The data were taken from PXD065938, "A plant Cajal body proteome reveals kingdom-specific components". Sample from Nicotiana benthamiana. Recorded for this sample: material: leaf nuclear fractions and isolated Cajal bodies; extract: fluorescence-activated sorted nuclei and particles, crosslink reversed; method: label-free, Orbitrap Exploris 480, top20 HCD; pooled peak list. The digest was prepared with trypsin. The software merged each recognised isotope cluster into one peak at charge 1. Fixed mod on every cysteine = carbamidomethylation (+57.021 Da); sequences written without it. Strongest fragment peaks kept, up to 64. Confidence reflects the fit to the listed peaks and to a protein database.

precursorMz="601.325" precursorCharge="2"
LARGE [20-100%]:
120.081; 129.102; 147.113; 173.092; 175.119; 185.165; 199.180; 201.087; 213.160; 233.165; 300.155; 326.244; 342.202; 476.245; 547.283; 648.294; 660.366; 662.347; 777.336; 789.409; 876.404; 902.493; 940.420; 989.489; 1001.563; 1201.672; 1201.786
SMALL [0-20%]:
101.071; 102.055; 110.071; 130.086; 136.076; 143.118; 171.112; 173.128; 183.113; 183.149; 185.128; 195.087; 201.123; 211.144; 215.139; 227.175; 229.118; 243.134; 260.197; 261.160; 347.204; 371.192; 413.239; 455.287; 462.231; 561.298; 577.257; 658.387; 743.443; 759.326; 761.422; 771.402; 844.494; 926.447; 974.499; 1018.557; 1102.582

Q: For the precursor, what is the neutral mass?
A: The m/z less the proton mass (1.00728), all multiplied by 2, is 1200.635 Da.

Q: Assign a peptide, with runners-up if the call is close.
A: VLLVEADDATR - 99%

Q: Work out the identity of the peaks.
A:
  102.055 imm(E)
  175.119 y1+
  185.165 a2+
  213.160 b2+
  300.155 int(VEA)
  326.244 b3+
  342.202 int(LVE)
  347.204 y3+
  413.239 int(LVEA)
  455.287 int(LLVE)
  462.231 y4+
  577.257 y5+
  648.294 y6+
  759.326 y7-H2O+
  777.336 y7+
  876.404 y8+
  989.489 y9+
  1102.582 y10+

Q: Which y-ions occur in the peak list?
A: y1, y3, y4, y5, y6, y7, y8, y9 and y10.

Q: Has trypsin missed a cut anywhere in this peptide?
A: No missed sites.

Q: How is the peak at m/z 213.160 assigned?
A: m/z 213.160: b2+, the first 2 residues (VL), charge 1+.